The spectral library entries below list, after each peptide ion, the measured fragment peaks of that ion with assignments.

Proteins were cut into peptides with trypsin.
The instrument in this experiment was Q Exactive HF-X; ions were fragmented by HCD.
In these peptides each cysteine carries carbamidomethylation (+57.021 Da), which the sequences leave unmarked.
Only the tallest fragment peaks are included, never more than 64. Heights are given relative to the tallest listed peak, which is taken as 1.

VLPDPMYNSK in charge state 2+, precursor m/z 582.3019
#1 102.057 = 0.09
#2 104.055 = 0.44 [immonium M]
#3 110.073 = 0.32
#4 115.089 = 0.34
#5 120.083 = 0.20
#6 129.104 = 0.62 [y1-H2O]
#7 130.088 = 0.13 [y1-NH3]
#8 136.078 = 0.28 [immonium Y]
#9 143.084 = 0.21
#10 147.115 = 0.29 [y1]
#11 155.083 = 0.11
#12 159.115 = 0.11
#13 169.064 = 0.15
#14 173.095 = 0.32
#15 175.122 = 0.35
#16 185.095 = 0.31
#17 185.168 = 0.60 [a2]
#18 186.090 = 0.27
#19 187.147 = 0.12
#20 199.183 = 0.41
#21 200.142 = 0.10
#22 201.090 = 0.41
#23 209.143 = 0.15
#24 213.090 = 0.53
#25 213.163 = 0.21 [b2]
#26 226.122 = 0.25
#27 227.179 = 0.15
#28 228.138 = 0.13
#29 237.139 = 0.13
#30 244.096 = 0.12
#31 244.169 = 0.18
#32 288.206 = 0.14
#33 339.208 = 0.37
#34 357.182 = 0.25
#35 357.255 = 0.13
#36 370.181 = 0.30 [y6++]
#37 414.241 = 0.20
#38 457.228 = 0.10
#39 470.267 = 0.10
#40 476.222 = 0.30 [y8++]
#41 511.261 = 0.12 [y4]
#42 540.247 = 0.12
#43 545.314 = 0.13
#44 616.351 = 0.36
#45 627.282 = 0.42
#46 692.886 = 0.10
#47 724.879 = 0.23
#48 726.352 = 0.33
#49 739.355 = 1.00 [y6]
#50 747.392 = 0.22
#51 749.378 = 0.11
#52 750.378 = 0.17
#53 770.923 = 0.16
#54 785.455 = 0.20
#55 802.922 = 0.22
#56 834.427 = 0.62
#57 854.384 = 0.14 [y7]
#58 906.476 = 0.12
#59 927.419 = 0.17
#60 938.473 = 0.28
#61 948.497 = 0.12
#62 951.437 = 0.34 [y8]
#63 965.468 = 0.40
#64 977.507 = 0.17
P(correct): 99%

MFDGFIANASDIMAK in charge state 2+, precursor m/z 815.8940
#1 104.055 = 0.41 [immonium M]
#2 120.083 = 0.39 [immonium F]
#3 129.104 = 0.18 [y1-H2O]
#4 130.088 = 0.10 [y1-NH3]
#5 136.078 = 0.58
#6 147.115 = 0.27 [y1]
#7 173.131 = 0.11
#8 199.183 = 0.09
#9 200.142 = 0.18 [y2-H2O]
#10 201.126 = 0.10 [y2-NH3]
#11 206.103 = 0.23
#12 214.121 = 0.08
#13 215.142 = 0.13
#14 218.153 = 0.18 [y2]
#15 228.137 = 0.15
#16 235.147 = 0.73
#17 251.125 = 0.97 [a2]
#18 263.108 = 0.08 [FD internal]
#19 263.143 = 0.74
#20 279.120 = 0.26 [b2]
#21 296.201 = 0.08
#22 300.936 = 0.08
#23 310.180 = 0.14
#24 315.171 = 0.12
#25 318.186 = 0.10 [GFI internal]
#26 320.129 = 0.58 [FDG internal]
#27 349.195 = 0.29 [y3]
#28 357.180 = 0.09
#29 360.199 = 0.11
#30 376.230 = 0.10
#31 381.168 = 0.13
#32 381.219 = 0.10
#33 394.147 = 0.22 [b3]
#34 421.190 = 0.08
#35 422.177 = 0.09
#36 433.215 = 0.09 [DGFI internal]
#37 439.203 = 0.15
#38 451.171 = 0.27 [b4]
#39 459.266 = 0.15
#40 462.282 = 0.20 [y4]
#41 467.198 = 0.13 [FDGF internal]
#42 477.282 = 0.08
#43 570.244 = 0.26 [a5]
#44 572.275 = 0.10
#45 577.310 = 0.08 [y5]
#46 598.239 = 0.15 [b5]
#47 664.342 = 0.21 [y6]
#48 682.351 = 0.12
#49 735.381 = 0.22 [y7]
#50 822.927 = 0.16
#51 849.425 = 0.39 [y8]
#52 866.477 = 0.14
#53 879.476 = 0.10
#54 920.462 = 1.00 [y9]
#55 936.493 = 0.17
#56 1003.538 = 0.15
#57 1033.549 = 0.62 [y10]
#58 1036.550 = 0.10
#59 1074.574 = 0.18
#60 1173.635 = 0.09
#61 1180.624 = 0.10 [y11]
#62 1237.644 = 0.14 [y12]
#63 1288.671 = 0.14
#64 1352.670 = 0.25 [y13]
P(correct): 99%

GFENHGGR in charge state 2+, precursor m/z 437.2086
#1 101.073 = 0.05
#2 102.057 = 0.10 [immonium E]
#3 110.073 = 0.10 [immonium H]
#4 120.083 = 0.35 [immonium F]
#5 129.104 = 0.24
#6 130.088 = 0.10
#7 136.078 = 0.06
#8 147.115 = 0.12
#9 169.136 = 0.03
#10 170.094 = 0.04
#11 171.079 = 0.04
#12 175.122 = 0.10 [y1]
#13 177.105 = 1.00 [a2]
#14 193.100 = 0.05
#15 198.090 = 0.08
#16 205.100 = 0.39 [b2]
#17 213.617 = 0.12 [y4++]
#18 215.142 = 0.04
#19 224.107 = 0.03
#20 230.153 = 0.03
#21 232.144 = 0.05 [y2]
#22 248.164 = 0.18
#23 253.612 = 0.08
#24 262.125 = 0.05 [y5-NH3++]
#25 269.129 = 0.03
#26 270.639 = 0.18 [y5++]
#27 289.166 = 0.43 [y3]
#28 317.643 = 0.05
#29 326.156 = 0.22 [y6-H2O++]
#30 326.651 = 0.11 [y6-NH3++]
#31 334.144 = 0.05 [b3]
#32 335.161 = 0.21 [y6++]
#33 341.542 = 0.14
#34 341.877 = 0.07
#35 353.235 = 0.04
#36 388.233 = 0.03
#37 400.184 = 0.05 [y7-NH3++]
#38 408.697 = 0.18 [y7++]
#39 414.182 = 0.05
#40 419.686 = 0.10
#41 426.227 = 0.34 [y4]
#42 428.199 = 0.08 [parent-H2O++]
#43 428.694 = 0.30 [parent-NH3++]
#44 430.917 = 0.13
#45 431.250 = 0.08
#46 431.583 = 0.04
#47 463.284 = 0.06
#48 506.214 = 0.04
#49 511.810 = 0.24
#50 522.294 = 0.07
#51 523.242 = 0.07 [y5-NH3]
#52 540.272 = 0.41 [y5]
#53 547.330 = 0.04
#54 557.255 = 0.06 [a5]
#55 585.252 = 0.05 [b5]
#56 598.405 = 0.04
#57 632.344 = 0.07
#58 651.302 = 0.09 [y6-H2O]
#59 652.282 = 0.12
#60 669.315 = 0.49 [y6]
#61 670.305 = 0.09
#62 761.393 = 0.04
#63 775.455 = 0.08
#64 846.499 = 0.04
P(correct): 99%

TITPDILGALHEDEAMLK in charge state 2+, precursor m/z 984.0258
#1 109.290 = 0.18
#2 109.299 = 0.06
#3 109.401 = 0.04
#4 120.083 = 0.04
#5 129.104 = 0.04 [y1-H2O]
#6 133.088 = 0.18
#7 147.115 = 0.06 [y1]
#8 177.115 = 0.04
#9 187.147 = 0.17 [a2]
#10 213.090 = 0.05
#11 215.142 = 0.21 [b2]
#12 260.200 = 0.06 [y2]
#13 270.185 = 0.32
#14 280.170 = 0.04
#15 291.174 = 0.04
#16 298.180 = 0.12 [b3-H2O]
#17 303.207 = 0.07
#18 314.140 = 0.04 [TPD internal]
#19 316.191 = 0.09 [b3]
#20 326.176 = 0.09 [PDI internal]
#21 369.257 = 0.06
#22 383.270 = 0.11
#23 397.250 = 0.14
#24 416.293 = 0.06
#25 427.224 = 0.03 [ITPD internal]
#26 483.343 = 0.03
#27 511.342 = 0.03
#28 549.346 = 0.03
#29 550.348 = 0.05
#30 567.360 = 0.08
#31 568.361 = 0.10
#32 582.370 = 0.05
#33 583.372 = 0.06
#34 600.380 = 0.65
#35 601.383 = 1.00
#36 649.425 = 0.04
#37 653.453 = 0.05
#38 662.435 = 0.05
#39 663.435 = 0.11
#40 666.431 = 0.06
#41 667.432 = 0.15
#42 680.445 = 0.08
#43 681.447 = 0.20
#44 713.465 = 0.09
#45 714.469 = 0.22
#46 720.389 = 0.05 [y13++]
#47 752.522 = 0.07
#48 762.507 = 0.10
#49 779.517 = 0.07
#50 780.517 = 0.33
#51 813.545 = 0.07
#52 825.438 = 0.03
#53 826.435 = 0.30 [y15++]
#54 835.396 = 0.04 [y7]
#55 837.542 = 0.06
#56 876.956 = 0.15 [y16++]
#57 965.660 = 0.06
#58 966.490 = 0.04
#59 972.458 = 0.09 [y8]
#60 1061.613 = 0.10
#61 1085.543 = 0.06 [y9]
#62 1213.604 = 0.16 [y11]
#63 1326.688 = 0.11 [y12]
#64 1651.858 = 0.09 [y15]
P(correct): 99%